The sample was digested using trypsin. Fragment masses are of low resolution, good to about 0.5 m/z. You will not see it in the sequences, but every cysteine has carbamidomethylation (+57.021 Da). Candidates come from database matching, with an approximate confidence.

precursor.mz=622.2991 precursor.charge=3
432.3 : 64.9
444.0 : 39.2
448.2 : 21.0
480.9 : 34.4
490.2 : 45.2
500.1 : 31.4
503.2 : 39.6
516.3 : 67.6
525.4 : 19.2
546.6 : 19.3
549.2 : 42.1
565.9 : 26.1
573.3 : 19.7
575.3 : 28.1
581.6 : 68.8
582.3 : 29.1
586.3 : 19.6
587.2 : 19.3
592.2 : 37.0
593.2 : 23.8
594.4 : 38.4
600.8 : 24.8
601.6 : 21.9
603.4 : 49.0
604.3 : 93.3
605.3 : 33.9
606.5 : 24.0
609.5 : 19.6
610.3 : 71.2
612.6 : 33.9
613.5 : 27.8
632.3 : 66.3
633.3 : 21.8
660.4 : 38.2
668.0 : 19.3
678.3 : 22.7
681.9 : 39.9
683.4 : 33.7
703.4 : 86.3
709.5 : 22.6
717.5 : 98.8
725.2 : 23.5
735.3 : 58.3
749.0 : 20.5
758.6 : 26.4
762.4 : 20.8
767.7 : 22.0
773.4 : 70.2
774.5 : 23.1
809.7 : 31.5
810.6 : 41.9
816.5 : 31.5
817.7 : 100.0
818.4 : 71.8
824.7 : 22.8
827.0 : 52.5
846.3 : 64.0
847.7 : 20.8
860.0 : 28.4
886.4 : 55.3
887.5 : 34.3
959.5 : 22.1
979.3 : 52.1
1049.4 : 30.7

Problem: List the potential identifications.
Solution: VLGVMCLIDEGETDWK
Match probability: 99%
Runners-up: none

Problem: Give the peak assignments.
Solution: 773.4 is b7, 735.3 is y6, 886.4 is b8, 827.0 is y14++, 979.3 is y8, 603.4 is y10++, 490.2 is y8++, 549.2 is y4, 444.0 is b8++, 594.4 is b11++, 660.4 is b6, 887.5 is b8 13C, 683.4 is y11++, 860.0 is b15++, 565.9 is b10++, 774.5 is b7 13C, 678.3 is y5, 709.5 is b13++, 448.2 is y3, 749.0 is y12++, 546.6 is y9++

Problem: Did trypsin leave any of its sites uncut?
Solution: Missed sites: 0.